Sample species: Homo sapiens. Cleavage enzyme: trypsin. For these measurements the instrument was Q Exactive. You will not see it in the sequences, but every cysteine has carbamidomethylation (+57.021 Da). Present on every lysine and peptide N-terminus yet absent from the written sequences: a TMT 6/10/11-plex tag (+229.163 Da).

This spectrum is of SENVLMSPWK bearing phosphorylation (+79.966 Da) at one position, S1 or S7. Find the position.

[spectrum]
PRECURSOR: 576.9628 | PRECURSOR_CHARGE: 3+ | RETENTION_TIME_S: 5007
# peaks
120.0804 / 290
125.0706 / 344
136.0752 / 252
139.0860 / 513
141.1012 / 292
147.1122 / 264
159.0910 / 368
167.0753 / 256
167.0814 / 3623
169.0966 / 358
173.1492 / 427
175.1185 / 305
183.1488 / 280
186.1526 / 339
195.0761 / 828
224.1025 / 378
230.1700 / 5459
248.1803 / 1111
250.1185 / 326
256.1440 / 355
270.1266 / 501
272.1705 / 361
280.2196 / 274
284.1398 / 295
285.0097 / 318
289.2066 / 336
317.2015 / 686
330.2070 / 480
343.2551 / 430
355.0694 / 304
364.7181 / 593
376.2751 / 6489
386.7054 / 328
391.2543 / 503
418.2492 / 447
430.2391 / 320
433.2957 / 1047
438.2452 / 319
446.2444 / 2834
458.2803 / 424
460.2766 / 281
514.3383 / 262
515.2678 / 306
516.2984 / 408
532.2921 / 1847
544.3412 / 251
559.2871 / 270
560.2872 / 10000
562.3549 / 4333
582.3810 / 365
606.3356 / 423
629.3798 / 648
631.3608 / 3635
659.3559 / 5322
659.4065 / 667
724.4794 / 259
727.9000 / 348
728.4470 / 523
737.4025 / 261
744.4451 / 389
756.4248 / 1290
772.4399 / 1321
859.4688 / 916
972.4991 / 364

Looking at b2+ at 446.2444, b3+ at 560.2872 and b4+ at 659.3559, the match is with S7, not with S1. The modification sits at S7, so the peptide is SENVLMS[+79.9663]PWK.

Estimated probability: 99%
Fragment annotation:
y1+: 376.2751
y2+: 562.3549
y3+: 659.4065
y3++: 330.2070
b1+: 317.2015
b2+: 446.2444
b3+: 560.2872
b4+: 659.3559
b5+: 772.4399
y2-H2O+: 544.3412
y4-H3PO4++: 364.7181
y5-H3PO4+: 859.4688
y5-H3PO4++: 430.2391
b7-H3PO4+: 972.4991
a1+: 289.2066
a2+: 418.2492
a3+: 532.2921
a4+: 631.3608
a5+: 744.4451
internal PW-CO: 256.1440
internal PW: 284.1398
immonium W: 159.0910
intact tag: 230.1700